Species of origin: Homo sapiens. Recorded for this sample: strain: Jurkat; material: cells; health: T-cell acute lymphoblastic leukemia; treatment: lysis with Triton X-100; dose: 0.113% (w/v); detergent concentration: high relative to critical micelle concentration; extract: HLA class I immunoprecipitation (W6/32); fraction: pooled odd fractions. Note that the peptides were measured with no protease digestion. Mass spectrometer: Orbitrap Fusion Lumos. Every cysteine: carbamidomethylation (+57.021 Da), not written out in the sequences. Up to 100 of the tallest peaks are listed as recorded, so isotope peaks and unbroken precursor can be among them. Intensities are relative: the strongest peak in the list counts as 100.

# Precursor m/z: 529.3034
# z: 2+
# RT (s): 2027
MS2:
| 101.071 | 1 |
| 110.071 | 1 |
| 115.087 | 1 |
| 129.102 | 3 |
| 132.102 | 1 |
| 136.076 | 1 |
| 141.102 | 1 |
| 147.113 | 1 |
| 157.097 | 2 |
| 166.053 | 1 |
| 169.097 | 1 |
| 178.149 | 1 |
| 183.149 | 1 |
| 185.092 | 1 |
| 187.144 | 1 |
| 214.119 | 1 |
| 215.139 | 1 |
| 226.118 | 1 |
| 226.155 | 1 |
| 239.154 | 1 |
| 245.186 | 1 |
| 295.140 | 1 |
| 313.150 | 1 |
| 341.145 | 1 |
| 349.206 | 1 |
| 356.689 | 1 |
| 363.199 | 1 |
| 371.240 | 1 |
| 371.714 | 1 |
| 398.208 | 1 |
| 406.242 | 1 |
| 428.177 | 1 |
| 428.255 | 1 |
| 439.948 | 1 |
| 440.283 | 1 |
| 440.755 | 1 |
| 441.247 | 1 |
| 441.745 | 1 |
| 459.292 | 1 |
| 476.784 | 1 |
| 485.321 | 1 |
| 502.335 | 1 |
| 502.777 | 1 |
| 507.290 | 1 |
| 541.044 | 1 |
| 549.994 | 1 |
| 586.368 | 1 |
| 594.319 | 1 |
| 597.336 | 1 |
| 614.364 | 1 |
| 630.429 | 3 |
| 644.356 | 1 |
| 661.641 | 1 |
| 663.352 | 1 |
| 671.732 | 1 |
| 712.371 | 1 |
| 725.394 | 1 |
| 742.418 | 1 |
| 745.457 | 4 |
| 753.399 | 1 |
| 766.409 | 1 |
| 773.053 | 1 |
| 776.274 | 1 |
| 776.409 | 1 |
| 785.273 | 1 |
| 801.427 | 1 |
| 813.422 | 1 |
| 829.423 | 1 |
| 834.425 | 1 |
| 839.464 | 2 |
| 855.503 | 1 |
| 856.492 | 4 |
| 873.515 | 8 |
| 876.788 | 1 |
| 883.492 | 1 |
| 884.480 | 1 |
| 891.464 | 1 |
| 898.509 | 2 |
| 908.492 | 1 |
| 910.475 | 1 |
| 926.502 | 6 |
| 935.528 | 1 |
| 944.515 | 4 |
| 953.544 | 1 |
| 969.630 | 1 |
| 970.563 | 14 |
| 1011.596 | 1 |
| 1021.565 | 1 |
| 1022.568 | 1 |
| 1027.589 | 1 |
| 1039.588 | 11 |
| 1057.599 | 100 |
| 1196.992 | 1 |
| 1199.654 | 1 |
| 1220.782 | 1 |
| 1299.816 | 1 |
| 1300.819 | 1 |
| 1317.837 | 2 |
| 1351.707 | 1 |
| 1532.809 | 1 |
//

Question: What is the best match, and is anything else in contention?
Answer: SPQDKRTLL
Confidence in the match: 99%
Next best: none found

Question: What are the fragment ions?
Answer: 132.10 [y1]; 245.19 [y2]; 502.34 [y4]; 630.43 [y5]; 745.46 [y6]; 873.52 [y7]; 970.56 [y8]; 185.09 [b2]; 313.15 [b3]; 428.18 [b4]; 712.37 [b6]; 356.69 [b6++]; 813.42 [b7]; 926.50 [b8]; 855.50 [y7-H2O]; 856.49 [y7-NH3]; 428.26 [y7-H2O++]; 953.54 [y8-NH3]; 476.78 [y8-H2O++]; 295.14 [b3-H2O]; 398.21 [b7-H2O++]; 908.49 [b8-H2O]; 157.10 [a2]; 898.51 [a8]; 1057.60 [precursor]; 341.15 [int PQD]; 371.24 [int RTL]; 101.07 [imm Q]

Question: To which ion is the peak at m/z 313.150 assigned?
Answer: For m/z 313.150, the assignment is b3: the first 3 residues (SPQ), charge 1+.